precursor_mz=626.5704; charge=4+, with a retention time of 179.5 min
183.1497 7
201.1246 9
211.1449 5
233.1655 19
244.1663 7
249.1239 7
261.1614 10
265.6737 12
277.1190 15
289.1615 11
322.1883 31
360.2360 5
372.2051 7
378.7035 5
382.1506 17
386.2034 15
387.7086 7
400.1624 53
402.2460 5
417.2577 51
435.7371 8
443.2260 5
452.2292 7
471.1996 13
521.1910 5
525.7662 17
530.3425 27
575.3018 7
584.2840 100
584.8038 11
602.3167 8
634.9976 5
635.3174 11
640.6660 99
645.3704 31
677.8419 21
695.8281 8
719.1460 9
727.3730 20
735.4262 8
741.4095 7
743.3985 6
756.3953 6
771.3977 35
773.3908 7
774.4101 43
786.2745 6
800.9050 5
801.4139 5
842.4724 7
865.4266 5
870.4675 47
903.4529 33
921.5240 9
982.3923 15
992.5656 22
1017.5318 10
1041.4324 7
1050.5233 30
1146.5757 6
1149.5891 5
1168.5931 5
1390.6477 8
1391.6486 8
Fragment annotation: 360.2360 is y3 +GRK | 417.2577 is y4 +G | 530.3425 is y5 +I | 265.6737 is y5^2 | 645.3704 is y6 +D | 774.4101 is y7 +E | 387.7086 is y7^2 | 903.4529 is y8 +E | 452.2292 is y8^2 | 1050.5233 is y9 +F | 525.7662 is y9^2 | 1149.5891 is y10 +V | 575.3018 is y10^2 | 640.6660 is y16^3 | 322.1883 is b3 +LAH | 584.2840 is b5 +FD | 1168.5931 is b10 | 584.8038 is b10^2 | 677.8419 is b11^2 +W | 727.3730 is b12^2 +V | 800.9050 is b13^2 +F | 865.4266 is b14^2 +E | 756.3953 is y7-18 | 378.7035 is y7-18^2 | 443.2260 is y8-18^2 | 201.1246 is int(VT) | 249.1239 is int(FE-28) | 277.1190 is int(FE) | 400.1624 is int(HFD) | 471.1996 is int(AHFD) | 521.1910 is int(FEED) | 771.3977 is int(PRVTMW) | 801.4139 is b13^2 13C
Putative IDs: {"LAHFDPRVTMWVFEEDIGGRK": "99%"}
Chemical formula: C114H171N31O31S
Monoisotopic mass: 2502.2478 Da
Error: +1.9 ppm
Share of listed intensity explained: 69%
Cleavages seen: 11 of 20
Observed mass: 2502.252 Da
Order not fixed by the main ion series: L1-H3, F4-D5, P6-M10, G19-K21

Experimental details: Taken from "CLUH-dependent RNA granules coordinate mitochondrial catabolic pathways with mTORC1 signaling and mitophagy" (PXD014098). Organism of origin: Mus musculus. Sample details: material: primary hepatocytes; genotype: liver-specific Cluh knockout. enzyme=trypsin. Acquisition details: instrument Q Exactive, fragmentation HCD.